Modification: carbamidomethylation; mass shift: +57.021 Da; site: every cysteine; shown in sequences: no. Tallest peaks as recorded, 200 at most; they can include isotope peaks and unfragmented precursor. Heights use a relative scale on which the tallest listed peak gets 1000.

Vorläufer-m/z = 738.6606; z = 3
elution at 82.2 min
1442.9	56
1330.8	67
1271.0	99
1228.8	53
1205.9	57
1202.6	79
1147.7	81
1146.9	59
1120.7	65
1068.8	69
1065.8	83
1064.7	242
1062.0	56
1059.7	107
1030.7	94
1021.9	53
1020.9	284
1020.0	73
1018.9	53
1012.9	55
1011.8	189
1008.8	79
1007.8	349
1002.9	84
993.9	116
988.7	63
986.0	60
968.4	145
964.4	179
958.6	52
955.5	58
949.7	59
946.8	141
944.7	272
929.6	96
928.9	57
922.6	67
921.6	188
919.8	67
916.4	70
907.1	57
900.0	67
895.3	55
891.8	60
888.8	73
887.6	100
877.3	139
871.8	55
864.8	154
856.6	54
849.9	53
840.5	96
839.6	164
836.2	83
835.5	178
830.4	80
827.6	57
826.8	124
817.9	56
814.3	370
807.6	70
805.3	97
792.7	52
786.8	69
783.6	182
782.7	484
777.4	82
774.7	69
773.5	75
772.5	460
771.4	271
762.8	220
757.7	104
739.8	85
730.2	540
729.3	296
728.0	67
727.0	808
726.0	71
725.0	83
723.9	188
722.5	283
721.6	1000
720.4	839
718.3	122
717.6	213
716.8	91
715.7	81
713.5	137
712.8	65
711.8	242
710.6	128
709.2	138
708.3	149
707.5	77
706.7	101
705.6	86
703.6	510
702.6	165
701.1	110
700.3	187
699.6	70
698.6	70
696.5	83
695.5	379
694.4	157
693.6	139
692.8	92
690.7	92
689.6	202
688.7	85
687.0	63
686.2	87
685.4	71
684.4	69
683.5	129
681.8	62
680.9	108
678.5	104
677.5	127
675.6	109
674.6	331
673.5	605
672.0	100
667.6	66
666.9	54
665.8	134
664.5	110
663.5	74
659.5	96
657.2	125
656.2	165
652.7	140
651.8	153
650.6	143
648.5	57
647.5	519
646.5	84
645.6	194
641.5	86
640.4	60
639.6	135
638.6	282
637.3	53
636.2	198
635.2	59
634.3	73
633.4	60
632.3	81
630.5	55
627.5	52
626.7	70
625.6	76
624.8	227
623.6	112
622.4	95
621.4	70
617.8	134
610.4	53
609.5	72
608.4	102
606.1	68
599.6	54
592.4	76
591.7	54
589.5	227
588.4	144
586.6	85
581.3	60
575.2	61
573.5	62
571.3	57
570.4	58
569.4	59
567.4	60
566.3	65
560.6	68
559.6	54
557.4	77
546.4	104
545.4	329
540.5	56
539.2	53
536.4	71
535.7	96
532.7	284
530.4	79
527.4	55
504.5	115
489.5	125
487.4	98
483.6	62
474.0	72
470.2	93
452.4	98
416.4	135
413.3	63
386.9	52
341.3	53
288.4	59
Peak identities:
mz,ion
288.4,y2+ +LR
416.4,y3+ +Q
545.4,y4+ +E
673.5,y5+ +Q
772.5,y6+ +V
887.6,y7+ +D
944.7,y8+ +G
1059.7,y9+ +D
647.5,y11++ +M(+15.99)S
814.3,y14++ +FGE
864.8,y15++ +T
487.4,b4+
588.4,b5+ +T
921.6,b8+ +FGE
636.2,b11++ +M(+15.99)SD
664.5,b12++ +G
721.6,b13++ +D
771.4,b14++ +V
835.5,b15++ +Q
1020.9,b18++ +EQL
546.4,y4+ isotope
674.6,y5+ isotope
773.5,y6+ isotope
922.6,b8+ isotope
Sequences that fit:
#1 DNKETFGEM(+15.99)SDGDVQEQLR - confident, 99%
Mods: oxidation on M9 | Chemical formula: C89H140N26O38S | Precursor mass error: +2.6 ppm | Explained intensity: 23% | Backbone bonds with an ion: 12 of 18 | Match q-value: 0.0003 | Order not fixed by the main ion series: D1-E4, F6-E8, M9-S10

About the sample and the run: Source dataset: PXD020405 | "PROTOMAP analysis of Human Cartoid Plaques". Derived from Homo sapiens. Conditions of this sample: material: carotid atherosclerotic plaque tissue; clinical group: carotid atherosclerosis; method: SDS-PAGE in-gel tryptic digest, label-free LC-MS/MS; fraction: gel band 13. Protein digestion was performed with trypsin. Precursor fragmentation: CID. Low-resolution MS/MS; allow 0.5 m/z on fragment masses.